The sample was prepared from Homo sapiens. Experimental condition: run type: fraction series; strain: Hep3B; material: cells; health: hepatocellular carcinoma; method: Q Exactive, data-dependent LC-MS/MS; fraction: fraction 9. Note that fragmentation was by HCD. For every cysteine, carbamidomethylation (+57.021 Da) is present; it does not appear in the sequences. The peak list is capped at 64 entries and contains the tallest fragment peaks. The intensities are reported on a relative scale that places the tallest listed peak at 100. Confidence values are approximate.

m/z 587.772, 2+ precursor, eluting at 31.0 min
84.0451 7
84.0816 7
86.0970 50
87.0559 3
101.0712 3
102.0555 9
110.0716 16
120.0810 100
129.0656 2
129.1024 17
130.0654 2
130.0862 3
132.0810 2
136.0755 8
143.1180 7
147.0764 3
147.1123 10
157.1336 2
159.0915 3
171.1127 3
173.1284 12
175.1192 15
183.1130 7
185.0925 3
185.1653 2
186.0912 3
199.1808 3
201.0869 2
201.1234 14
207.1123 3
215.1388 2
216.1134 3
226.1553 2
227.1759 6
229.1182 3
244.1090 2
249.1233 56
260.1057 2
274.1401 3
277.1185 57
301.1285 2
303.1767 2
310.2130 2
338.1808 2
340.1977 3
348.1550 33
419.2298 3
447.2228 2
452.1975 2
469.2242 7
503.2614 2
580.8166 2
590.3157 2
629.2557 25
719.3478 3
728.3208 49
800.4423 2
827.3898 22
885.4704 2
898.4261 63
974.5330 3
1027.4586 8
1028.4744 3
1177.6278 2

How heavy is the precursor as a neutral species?
Using (m/z − 1.00728) × 2, the mass is 1173.529 Da.

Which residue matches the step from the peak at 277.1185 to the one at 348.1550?
The observed gap, 71.0365, agrees with the residue mass of alanine (A), 71.0371.

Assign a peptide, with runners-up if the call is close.
FEAVVCMYR
Estimated probability: 99%

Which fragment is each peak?
* 84.0451 = imm E-H2O
* 102.0555 = imm E
* 120.0810 = imm F
* 136.0755 = imm Y
* 143.1180 = int. AV-CO
* 171.1127 = int. AV
* 175.1192 = y1
* 201.0869 = int. EA
* 249.1233 = a2
* 260.1057 = int. VC
* 277.1185 = b2
* 338.1808 = y2
* 348.1550 = b3
* 419.2298 = a4
* 447.2228 = b4
* 452.1975 = y3-NH3
* 469.2242 = y3
* 629.2557 = y4
* 728.3208 = y5
* 827.3898 = y6
* 898.4261 = y7
* 1027.4586 = y8